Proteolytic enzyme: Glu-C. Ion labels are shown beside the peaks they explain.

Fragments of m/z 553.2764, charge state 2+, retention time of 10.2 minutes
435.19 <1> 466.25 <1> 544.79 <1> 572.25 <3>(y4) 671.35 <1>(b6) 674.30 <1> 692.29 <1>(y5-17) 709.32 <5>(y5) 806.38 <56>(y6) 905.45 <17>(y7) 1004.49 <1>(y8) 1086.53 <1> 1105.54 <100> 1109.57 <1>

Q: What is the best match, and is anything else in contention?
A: TVVPHHRME [secure, 99%]

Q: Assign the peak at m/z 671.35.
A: m/z 671.35 is b6: the first 6 residues (TVVPHH), charge 1+.

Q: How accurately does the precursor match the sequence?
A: The calculated m/z comes out at 553.2822, for an error of -10.5 ppm.

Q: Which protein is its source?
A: HMG box domain-containing protein (swsn-3, Q9BL39), residues 169 to 177.